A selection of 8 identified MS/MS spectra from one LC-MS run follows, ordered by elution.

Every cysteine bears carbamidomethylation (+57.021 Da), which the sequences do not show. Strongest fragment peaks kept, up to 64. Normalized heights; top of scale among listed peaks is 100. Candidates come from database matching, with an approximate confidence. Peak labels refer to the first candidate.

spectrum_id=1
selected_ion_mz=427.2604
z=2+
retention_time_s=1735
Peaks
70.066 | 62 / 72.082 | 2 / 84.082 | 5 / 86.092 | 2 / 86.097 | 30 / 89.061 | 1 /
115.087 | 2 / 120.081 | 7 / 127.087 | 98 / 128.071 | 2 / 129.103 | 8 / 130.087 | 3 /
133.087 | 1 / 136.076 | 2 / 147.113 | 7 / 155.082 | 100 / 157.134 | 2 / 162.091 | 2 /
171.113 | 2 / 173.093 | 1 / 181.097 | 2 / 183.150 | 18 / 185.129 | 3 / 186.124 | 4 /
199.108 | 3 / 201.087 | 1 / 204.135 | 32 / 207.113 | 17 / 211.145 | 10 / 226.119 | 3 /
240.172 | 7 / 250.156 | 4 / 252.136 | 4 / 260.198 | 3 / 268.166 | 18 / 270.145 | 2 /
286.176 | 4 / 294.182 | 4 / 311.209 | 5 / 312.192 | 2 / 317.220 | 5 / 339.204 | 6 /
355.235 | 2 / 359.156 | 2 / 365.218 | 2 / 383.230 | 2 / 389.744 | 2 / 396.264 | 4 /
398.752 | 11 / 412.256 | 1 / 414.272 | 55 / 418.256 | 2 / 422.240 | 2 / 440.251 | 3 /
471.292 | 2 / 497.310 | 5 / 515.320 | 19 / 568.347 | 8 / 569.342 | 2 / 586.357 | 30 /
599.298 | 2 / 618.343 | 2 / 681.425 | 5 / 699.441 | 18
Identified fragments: 147.113 -> y(1), 204.135 -> y(2), 317.220 -> y(3), 414.272 -> y(4), 515.320 -> y(5), 586.357 -> y(6), 699.441 -> y(7), 398.752 -> y(8)(2+), 155.082 -> b(2), 268.166 -> b(3), 339.204 -> b(4), 440.251 -> b(5), 129.103 -> y(1)-18, 130.087 -> y(1)-17, 186.124 -> y(2)-18, 396.264 -> y(4)-18, 497.310 -> y(5)-18, 568.347 -> y(6)-18, 681.425 -> y(7)-18, 389.744 -> y(8)-18(2+), 250.156 -> b(3)-18, 422.240 -> b(5)-18, 127.087 -> a(2), 240.172 -> a(3), 311.209 -> a(4), 412.256 -> a(5), 418.256 -> prec-18(2+), 157.134 -> int LA-28, 171.113 -> int IG, 173.093 -> int AT, 181.097 -> int TP-18, 183.150 -> int PL-28, 185.129 -> int LA, 199.108 -> int TP, 211.145 -> int PL, 252.136 -> int ATP-18, 270.145 -> int ATP, 286.176 -> int LAT, 294.182 -> int TPI-18, 312.192 -> int TPI, 383.230 -> int PLAT, 70.066 -> imm(P), 84.082 -> imm(K-17), 86.097 -> imm(L/I)
Candidate sequences:
* GPLATPIGK (confidence 99%)
PTMs: none; Chemical formula: C39H68N10O11; Calculated mass: 852.5069 Da; Share of listed intensity explained: 92%

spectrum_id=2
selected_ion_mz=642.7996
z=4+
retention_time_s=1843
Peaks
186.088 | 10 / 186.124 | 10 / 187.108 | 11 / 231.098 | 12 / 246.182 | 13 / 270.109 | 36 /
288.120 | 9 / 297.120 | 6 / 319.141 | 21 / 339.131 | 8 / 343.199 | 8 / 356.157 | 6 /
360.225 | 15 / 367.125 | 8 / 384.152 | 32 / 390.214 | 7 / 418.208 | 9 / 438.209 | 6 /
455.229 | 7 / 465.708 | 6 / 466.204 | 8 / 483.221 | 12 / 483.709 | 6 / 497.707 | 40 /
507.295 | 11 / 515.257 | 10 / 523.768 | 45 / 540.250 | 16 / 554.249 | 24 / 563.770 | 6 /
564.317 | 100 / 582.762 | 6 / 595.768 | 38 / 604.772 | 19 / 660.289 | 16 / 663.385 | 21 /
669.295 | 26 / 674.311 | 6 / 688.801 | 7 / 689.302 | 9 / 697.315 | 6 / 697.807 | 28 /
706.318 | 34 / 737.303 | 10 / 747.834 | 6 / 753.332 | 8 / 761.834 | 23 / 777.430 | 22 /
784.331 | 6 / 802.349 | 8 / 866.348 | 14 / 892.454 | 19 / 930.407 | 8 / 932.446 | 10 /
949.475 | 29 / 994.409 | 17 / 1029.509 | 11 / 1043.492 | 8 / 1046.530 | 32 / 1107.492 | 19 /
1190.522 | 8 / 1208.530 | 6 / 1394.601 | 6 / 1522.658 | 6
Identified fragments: 246.182 -> y(2), 360.225 -> y(3), 507.295 -> y(4), 564.317 -> y(5), 663.385 -> y(6), 777.430 -> y(7), 892.454 -> y(8), 949.475 -> y(9), 1046.530 -> y(10), 523.768 -> y(10)(2+), 187.108 -> b(2), 737.303 -> b(6), 866.348 -> b(7), 994.409 -> b(8), 497.707 -> b(8)(2+), 1107.492 -> b(9), 554.249 -> b(9)(2+), 1208.530 -> b(10), 604.772 -> b(10)(2+), 669.295 -> b(11)(2+), 1394.601 -> b(12), 697.807 -> b(12)(2+), 1522.658 -> b(13), 761.834 -> b(13)(2+), 343.199 -> y(3)-17, 932.446 -> y(9)-17, 1029.509 -> y(10)-17, 515.257 -> y(10)-17(2+), 802.349 -> b(7)-64, 930.407 -> b(8)-64, 1043.492 -> b(9)-64, 1190.522 -> b(10)-18, 595.768 -> b(10)-18(2+), 660.289 -> b(11)-18(2+), 688.801 -> b(12)-18(2+), 186.088 -> int GQ, 231.098 -> int TE, 270.109 -> int PGD, 288.120 -> int TEG, 319.141 -> int GFN, 384.152 -> int PGDN, 418.208 -> int NVGF, 483.221 -> int PGDNV, 689.302 -> b(12)-18(2+) M+1
Candidate sequences:
* SVEM(+15.99)HHEQLTEGQPGDNVGFNVK (confidence 99%)
PTMs: oxidation on M4; Chemical formula: C108H166N32O39S; Calculated mass: 2567.1711 Da; Share of listed intensity explained: 83%

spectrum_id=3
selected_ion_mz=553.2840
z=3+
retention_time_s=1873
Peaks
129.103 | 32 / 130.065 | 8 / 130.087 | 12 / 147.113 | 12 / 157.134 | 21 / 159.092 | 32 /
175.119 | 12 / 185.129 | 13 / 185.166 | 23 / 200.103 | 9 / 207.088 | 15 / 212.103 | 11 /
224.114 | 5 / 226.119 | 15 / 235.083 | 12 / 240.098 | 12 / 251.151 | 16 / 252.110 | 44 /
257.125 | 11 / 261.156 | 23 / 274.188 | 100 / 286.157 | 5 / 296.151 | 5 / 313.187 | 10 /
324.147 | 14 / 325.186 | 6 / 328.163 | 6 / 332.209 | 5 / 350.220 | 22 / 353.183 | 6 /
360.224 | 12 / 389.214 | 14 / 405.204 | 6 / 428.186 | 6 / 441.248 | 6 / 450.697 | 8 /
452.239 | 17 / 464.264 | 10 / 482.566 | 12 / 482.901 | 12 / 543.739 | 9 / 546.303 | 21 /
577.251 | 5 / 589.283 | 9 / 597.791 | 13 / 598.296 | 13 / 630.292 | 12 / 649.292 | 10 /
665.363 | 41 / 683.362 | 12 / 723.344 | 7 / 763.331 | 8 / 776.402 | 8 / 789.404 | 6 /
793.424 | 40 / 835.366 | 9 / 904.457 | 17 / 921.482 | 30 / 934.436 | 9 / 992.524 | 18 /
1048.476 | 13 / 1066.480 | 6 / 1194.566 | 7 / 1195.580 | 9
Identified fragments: 147.113 -> y(1), 261.156 -> y(2), 360.224 -> y(3), 546.303 -> y(4), 683.362 -> y(5), 1194.566 -> y(9), 597.791 -> y(9)(2+), 723.344 -> y(11)(2+), 482.566 -> y(11)(3+), 350.220 -> b(3), 464.264 -> b(4), 789.404 -> b(7), 129.103 -> y(1)-18, 130.087 -> y(1)-17, 589.283 -> y(9)-17(2+), 332.209 -> b(3)-18, 185.166 -> a(2), 835.366 -> int PNNWHW, 159.092 -> imm(W), 482.901 -> y(11)(3+) M+1, 598.296 -> y(9)(2+) M+1, 1195.580 -> y(9) M+1
Candidate sequences:
* VLHNPNNWHWVNK (confidence 99%)
PTMs: none; Chemical formula: C77H108N24O18; Calculated mass: 1656.8273 Da; Share of listed intensity explained: 33%

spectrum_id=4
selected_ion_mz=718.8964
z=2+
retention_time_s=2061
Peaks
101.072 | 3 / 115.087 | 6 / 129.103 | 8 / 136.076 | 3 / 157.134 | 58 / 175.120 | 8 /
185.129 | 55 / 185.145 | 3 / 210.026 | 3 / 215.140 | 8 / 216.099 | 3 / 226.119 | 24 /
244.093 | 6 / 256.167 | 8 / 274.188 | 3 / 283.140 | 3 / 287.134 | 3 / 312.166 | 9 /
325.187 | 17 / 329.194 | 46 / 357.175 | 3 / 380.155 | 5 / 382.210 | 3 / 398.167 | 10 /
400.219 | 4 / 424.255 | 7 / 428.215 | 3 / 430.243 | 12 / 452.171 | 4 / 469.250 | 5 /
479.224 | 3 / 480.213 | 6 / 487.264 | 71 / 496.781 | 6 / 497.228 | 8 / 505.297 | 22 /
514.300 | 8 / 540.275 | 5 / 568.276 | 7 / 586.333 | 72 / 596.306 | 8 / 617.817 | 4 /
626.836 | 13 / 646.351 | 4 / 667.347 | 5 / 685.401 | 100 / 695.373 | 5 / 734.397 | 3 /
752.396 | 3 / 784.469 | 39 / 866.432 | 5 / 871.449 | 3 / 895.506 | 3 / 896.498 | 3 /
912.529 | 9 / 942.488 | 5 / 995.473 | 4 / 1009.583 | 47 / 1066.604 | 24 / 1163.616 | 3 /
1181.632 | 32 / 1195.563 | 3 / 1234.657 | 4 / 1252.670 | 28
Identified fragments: 175.120 -> y(1), 329.194 -> y(3), 430.243 -> y(4), 487.264 -> y(5), 586.333 -> y(6), 685.401 -> y(7), 784.469 -> y(8), 912.529 -> y(9), 1009.583 -> y(10), 505.297 -> y(10)(2+), 1066.604 -> y(11), 1181.632 -> y(12), 1252.670 -> y(13), 626.836 -> y(13)(2+), 185.129 -> b(2), 256.167 -> b(3), 428.215 -> b(5), 752.396 -> b(8), 312.166 -> y(3)-17, 469.250 -> y(5)-18, 895.506 -> y(9)-17, 496.781 -> y(10)-17(2+), 1163.616 -> y(12)-18, 1234.657 -> y(13)-18, 157.134 -> a(2), 400.219 -> a(5), 226.119 -> int PQ, 244.093 -> int ADG, 283.140 -> int GPQ, 325.187 -> int PQV, 382.210 -> int GPQV, 398.167 -> int DGPQ, 424.255 -> int PQVV, 101.072 -> imm(Q)
Candidate sequences:
* ALADGPQVVVGTPGR (confidence 99%)
PTMs: none; Chemical formula: C62H105N19O20; Calculated mass: 1435.7783 Da; Share of listed intensity explained: 84%

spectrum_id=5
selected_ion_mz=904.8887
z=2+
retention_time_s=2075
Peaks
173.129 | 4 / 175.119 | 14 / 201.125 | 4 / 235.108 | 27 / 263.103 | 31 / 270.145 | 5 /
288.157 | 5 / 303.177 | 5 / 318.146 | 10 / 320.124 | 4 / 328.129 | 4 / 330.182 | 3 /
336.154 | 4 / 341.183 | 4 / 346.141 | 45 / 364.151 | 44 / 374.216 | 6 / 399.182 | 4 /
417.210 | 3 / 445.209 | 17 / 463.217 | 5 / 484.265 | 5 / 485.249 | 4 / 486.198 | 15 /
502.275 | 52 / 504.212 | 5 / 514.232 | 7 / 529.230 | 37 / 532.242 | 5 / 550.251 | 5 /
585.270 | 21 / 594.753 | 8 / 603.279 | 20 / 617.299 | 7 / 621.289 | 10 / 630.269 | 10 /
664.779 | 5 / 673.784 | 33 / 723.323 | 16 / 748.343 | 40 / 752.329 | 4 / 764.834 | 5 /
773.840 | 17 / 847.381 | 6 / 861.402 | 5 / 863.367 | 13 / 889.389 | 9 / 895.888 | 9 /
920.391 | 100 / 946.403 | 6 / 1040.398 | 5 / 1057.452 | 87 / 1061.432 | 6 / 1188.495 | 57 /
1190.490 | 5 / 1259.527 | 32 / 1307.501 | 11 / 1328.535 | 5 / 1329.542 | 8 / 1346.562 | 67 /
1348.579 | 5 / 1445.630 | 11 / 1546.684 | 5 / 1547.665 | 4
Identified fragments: 175.119 -> y(1), 303.177 -> y(2), 374.216 -> y(3), 502.275 -> y(4), 617.299 -> y(5), 748.343 -> y(6), 863.367 -> y(7), 920.391 -> y(8), 1057.452 -> y(9), 529.230 -> y(9)(2+), 1188.495 -> y(10), 594.753 -> y(10)(2+), 1259.527 -> y(11), 630.269 -> y(11)(2+), 1346.562 -> y(12), 673.784 -> y(12)(2+), 1445.630 -> y(13), 723.323 -> y(13)(2+), 1546.684 -> y(14), 773.840 -> y(14)(2+), 847.381 -> y(15)(2+), 263.103 -> b(2), 364.151 -> b(3), 463.217 -> b(4), 550.251 -> b(5), 621.289 -> b(6), 752.329 -> b(7), 889.389 -> b(8), 946.403 -> b(9), 1061.432 -> b(10), 1307.501 -> b(12), 484.265 -> y(4)-18, 485.249 -> y(4)-17, 1329.542 -> y(12)-17, 664.779 -> y(12)-18(2+), 764.834 -> y(14)-18(2+), 346.141 -> b(3)-18, 445.209 -> b(4)-18, 532.242 -> b(5)-18, 603.279 -> b(6)-18, 235.108 -> a(2), 336.154 -> a(3), 895.888 -> prec-18(2+), 173.129 -> int TV-28, 201.125 -> int TV, 270.145 -> int TVS-18, 288.157 -> int TVS
Candidate sequences:
* DFTVSAMHGDMDQAQR (confidence 99%)
PTMs: none; Chemical formula: C73H113N23O27S2; Calculated mass: 1807.7618 Da; Share of listed intensity explained: 90%

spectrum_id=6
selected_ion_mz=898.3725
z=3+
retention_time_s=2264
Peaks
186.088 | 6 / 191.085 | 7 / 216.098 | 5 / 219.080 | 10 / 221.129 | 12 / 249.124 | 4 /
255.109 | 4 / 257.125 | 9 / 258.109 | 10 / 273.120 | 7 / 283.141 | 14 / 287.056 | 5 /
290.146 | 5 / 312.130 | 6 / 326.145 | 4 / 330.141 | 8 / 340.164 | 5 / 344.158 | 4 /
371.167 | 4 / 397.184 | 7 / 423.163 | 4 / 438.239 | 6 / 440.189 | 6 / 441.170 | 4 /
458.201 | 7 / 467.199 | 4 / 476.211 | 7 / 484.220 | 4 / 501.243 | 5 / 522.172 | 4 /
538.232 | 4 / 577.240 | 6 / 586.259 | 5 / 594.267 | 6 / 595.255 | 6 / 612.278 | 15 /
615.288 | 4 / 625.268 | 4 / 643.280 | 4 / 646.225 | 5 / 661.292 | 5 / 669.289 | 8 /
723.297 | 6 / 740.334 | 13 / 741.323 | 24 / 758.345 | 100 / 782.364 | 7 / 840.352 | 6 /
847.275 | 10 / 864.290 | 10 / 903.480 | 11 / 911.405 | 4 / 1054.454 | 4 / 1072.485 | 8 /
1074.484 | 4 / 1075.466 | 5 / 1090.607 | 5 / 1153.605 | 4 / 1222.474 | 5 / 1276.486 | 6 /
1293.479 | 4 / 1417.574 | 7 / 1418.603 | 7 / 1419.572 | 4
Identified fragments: 476.211 -> y(5), 661.292 -> y(7), 758.345 -> y(8), 219.080 -> b(2), 522.172 -> b(5), 864.290 -> b(9), 1222.474 -> b(13), 257.125 -> y(2)-18, 258.109 -> y(2)-17, 344.158 -> y(3)-18, 458.201 -> y(5)-18, 586.259 -> y(6)-18, 643.280 -> y(7)-18, 740.334 -> y(8)-18, 741.323 -> y(8)-17, 847.275 -> b(9)-17, 1276.486 -> b(14)-17, 191.085 -> a(2), 186.088 -> int GQ, 216.098 -> int SQ, 255.109 -> int SGQ-18, 273.120 -> int SGQ, 283.141 -> int GQP, 326.145 -> int NNP, 330.141 -> int QGGS, 340.164 -> int GQPG, 397.184 -> int PGQGG
Candidate sequences:
* SMMGDGGNNPFGGAGGAGGASGQPGQGGSQQ (confidence 90%)
PTMs: none; Chemical formula: C105H161N37O43S2; Calculated mass: 2692.0990 Da; Share of listed intensity explained: 58%

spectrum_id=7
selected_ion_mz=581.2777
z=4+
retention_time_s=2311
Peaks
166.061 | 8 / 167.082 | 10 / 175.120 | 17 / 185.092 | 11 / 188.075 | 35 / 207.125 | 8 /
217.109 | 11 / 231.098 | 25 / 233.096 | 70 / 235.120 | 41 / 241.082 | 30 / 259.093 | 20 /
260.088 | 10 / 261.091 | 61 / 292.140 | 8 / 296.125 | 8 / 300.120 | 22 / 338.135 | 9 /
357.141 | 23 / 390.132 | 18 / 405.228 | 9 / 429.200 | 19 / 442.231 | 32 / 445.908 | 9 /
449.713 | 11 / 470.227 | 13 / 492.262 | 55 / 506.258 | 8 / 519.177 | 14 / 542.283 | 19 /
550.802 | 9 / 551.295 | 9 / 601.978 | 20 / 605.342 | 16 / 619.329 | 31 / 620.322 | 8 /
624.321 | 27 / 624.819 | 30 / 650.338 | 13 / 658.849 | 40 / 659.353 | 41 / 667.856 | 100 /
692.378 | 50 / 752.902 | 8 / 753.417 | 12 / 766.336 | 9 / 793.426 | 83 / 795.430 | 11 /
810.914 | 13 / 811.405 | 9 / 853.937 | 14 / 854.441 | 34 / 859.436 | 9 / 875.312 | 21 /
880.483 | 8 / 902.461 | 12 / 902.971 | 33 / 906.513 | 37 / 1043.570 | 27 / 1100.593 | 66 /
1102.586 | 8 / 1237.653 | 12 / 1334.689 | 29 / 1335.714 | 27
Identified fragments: 175.120 -> y(1), 405.228 -> y(3), 492.262 -> y(4), 605.342 -> y(5), 692.378 -> y(6), 793.426 -> y(7), 906.513 -> y(8), 1043.570 -> y(9), 1100.593 -> y(10), 550.802 -> y(10)(2+), 1237.653 -> y(11), 619.329 -> y(11)(2+), 1334.689 -> y(12), 667.856 -> y(12)(2+), 752.902 -> y(14)(2+), 853.937 -> y(16)(2+), 902.461 -> y(17)(2+), 601.978 -> y(17)(3+), 261.091 -> b(2), 390.132 -> b(3), 519.177 -> b(4), 875.312 -> b(8), 542.283 -> y(10)-17(2+), 658.849 -> y(12)-18(2+), 233.096 -> a(2), 167.082 -> int PS-18, 185.092 -> int PS, 207.125 -> int PH-28, 231.098 -> int EE-28, 235.120 -> int PH, 241.082 -> int EE-18, 259.093 -> int EE, 260.088 -> int SDG, 292.140 -> int PHG, 300.120 -> int PSD, 357.141 -> int PSDG, 429.200 -> int PHGH, 470.227 -> int PSDGI, 659.353 -> y(12)-18(2+) M+1
Candidate sequences:
* MEEEPSDGIPHGHITSLSVMR (confidence 99%)
PTMs: none; Chemical formula: C97H156N28O34S2; Calculated mass: 2321.0780 Da; Share of listed intensity explained: 74%

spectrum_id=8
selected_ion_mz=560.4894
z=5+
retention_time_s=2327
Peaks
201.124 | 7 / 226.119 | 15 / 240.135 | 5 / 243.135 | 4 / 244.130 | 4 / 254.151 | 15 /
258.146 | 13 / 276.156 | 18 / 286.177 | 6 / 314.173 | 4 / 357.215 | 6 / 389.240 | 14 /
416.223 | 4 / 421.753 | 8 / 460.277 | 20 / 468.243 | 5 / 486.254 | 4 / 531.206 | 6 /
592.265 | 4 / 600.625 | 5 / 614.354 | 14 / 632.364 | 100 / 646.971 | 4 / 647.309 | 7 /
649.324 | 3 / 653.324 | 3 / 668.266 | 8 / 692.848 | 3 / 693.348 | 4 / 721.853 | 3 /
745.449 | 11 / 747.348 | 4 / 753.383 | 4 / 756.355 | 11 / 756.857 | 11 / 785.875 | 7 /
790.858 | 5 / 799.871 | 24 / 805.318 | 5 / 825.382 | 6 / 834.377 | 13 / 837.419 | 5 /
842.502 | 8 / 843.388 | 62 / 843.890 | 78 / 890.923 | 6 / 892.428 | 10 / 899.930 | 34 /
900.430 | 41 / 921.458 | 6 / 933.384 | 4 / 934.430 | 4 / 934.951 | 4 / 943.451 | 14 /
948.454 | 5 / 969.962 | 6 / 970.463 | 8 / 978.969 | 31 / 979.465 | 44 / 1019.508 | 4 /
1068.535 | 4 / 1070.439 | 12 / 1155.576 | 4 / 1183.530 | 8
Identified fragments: 276.156 -> y(2), 389.240 -> y(3), 460.277 -> y(4), 632.364 -> y(6), 745.449 -> y(7), 842.502 -> y(8), 421.753 -> y(8)(2+), 921.458 -> b(18)(2+), 978.969 -> b(19)(2+), 258.146 -> y(2)-18, 614.354 -> y(6)-18, 254.151 -> b(3)-18, 969.962 -> b(19)-18(2+), 970.463 -> b(19)-17(2+), 226.119 -> int ATA-18, 244.130 -> int ATA, 286.177 -> int LAT, 314.173 -> int ALE, 357.215 -> int LATA, 979.465 -> b(19)(2+) M+1
Candidate sequences:
* ASLSSSQLLHQHHTGAGEDPLATALEK (confidence 90%)
PTMs: none; Chemical formula: C119H192N36O42; Calculated mass: 2797.3995 Da; Share of listed intensity explained: 43%

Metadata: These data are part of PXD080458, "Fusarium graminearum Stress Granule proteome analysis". The specimen is from Fusarium graminearum. Digestion protease: trypsin. MS used: Q Exactive.